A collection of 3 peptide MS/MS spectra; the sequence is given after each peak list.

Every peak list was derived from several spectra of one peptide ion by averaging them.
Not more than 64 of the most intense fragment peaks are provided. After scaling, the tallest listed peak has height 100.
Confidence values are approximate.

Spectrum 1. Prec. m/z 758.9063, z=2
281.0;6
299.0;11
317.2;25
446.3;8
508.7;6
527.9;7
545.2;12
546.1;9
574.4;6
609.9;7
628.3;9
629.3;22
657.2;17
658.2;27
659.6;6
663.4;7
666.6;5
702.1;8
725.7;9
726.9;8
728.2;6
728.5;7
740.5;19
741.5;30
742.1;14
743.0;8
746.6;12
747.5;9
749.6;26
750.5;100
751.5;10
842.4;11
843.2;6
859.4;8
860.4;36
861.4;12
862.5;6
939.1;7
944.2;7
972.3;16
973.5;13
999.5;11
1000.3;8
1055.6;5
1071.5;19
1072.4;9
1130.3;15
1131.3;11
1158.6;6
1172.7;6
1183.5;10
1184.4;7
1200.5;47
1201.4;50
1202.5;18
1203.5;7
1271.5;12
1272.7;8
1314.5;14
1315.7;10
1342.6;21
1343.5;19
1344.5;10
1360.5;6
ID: NALAMRW[Oxidation]IVEAAR, strong, 90% / NALAM[Oxidation]RWIVEAAR, very weak, 10%
The doubt is over which residue is modified.
Intensity explained: 47% | Bonds covered: 10 of 12 | Order not shown by the fragments: N1-L3
Annotated peaks (top candidate):
b3-H2O: 281.0
b3: 299.0
y3: 317.2
y8^2+: 508.7
y5: 545.2
y9^2+: 574.4
y10^2+: 609.9
a6: 629.3
b6: 657.2
y6: 658.2
prec-H2O^2+: 749.6
y7-H2O: 842.4
b7: 859.4
y7: 860.4
y7 iso1: 861.4
b8: 972.3
y8-NH3: 999.5
b9: 1071.5
b9 iso1: 1072.4
b10-NH3: 1183.5
b10-NH3 iso1: 1184.4
b10: 1200.5
b11: 1271.5
b11 iso1: 1272.7
y11-NH3 or a12: 1314.5
b12: 1342.6
b12 iso1: 1343.5

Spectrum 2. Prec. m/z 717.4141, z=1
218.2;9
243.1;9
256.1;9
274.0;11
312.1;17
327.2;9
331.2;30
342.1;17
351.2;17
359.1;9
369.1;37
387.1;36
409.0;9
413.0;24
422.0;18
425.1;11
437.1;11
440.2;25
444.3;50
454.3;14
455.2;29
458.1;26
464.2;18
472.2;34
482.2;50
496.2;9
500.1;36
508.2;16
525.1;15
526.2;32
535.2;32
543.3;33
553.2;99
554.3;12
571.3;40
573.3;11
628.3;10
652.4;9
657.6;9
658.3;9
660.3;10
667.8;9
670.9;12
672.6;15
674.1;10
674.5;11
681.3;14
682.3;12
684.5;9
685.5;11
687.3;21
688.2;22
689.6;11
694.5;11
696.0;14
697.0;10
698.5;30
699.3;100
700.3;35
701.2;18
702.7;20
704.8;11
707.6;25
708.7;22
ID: GSELLAK, very strong, 99%
Intensity explained: 43% | Bonds covered: 6 of 6 | Order not shown by the fragments: none
Annotated peaks:
y2: 218.2
y3: 331.2
b4-H2O: 369.1
b4: 387.1
y4: 444.3
a5: 472.2
b5-H2O: 482.2
b5: 500.1
a6: 543.3
b6-H2O: 553.2
b6-H2O iso1: 554.3
b6: 571.3
y5: 573.3
y6: 660.3
prec-H2O: 699.3

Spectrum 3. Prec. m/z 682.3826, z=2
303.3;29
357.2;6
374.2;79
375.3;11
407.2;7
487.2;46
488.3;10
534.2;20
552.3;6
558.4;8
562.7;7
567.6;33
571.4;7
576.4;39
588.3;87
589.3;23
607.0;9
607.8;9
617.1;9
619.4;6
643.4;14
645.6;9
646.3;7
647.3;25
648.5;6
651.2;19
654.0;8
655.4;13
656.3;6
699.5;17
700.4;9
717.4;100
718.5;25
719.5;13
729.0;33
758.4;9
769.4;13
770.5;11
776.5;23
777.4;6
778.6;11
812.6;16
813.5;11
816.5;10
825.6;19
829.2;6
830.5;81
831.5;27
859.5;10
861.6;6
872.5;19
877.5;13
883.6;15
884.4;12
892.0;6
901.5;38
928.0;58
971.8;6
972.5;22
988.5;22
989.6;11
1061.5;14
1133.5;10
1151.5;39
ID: IVYSALETLAQR, very strong, 99%
Intensity explained: 64% | Bonds covered: 9 of 11 | Order not shown by the fragments: I1-V2, Q11-R12
Annotated peaks:
y2: 303.3
y3-NH3: 357.2
y3: 374.2
y3 iso1: 375.3
y4: 487.2
y4 iso1: 488.3
b5: 534.2
y5-NH3: 571.4
y10^2+: 576.4
y5: 588.3
y5 iso1: 589.3
a6: 619.4
b6: 647.3
y6: 717.4
y6 iso1: 718.5
b7-H2O: 758.4
b7: 776.5
b7 iso1: 777.4
y7: 830.5
y7 iso1: 831.5
b8-H2O: 859.5
b8: 877.5
y8: 901.5
b9-H2O: 972.5
y9: 988.5
y9 iso1: 989.6
b10: 1061.5
y10-H2O: 1133.5
y10: 1151.5

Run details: Species sampled: Escherichia coli. Acquired with CID fragmentation. Low-resolution MS/MS; allow 0.5 m/z on fragment masses.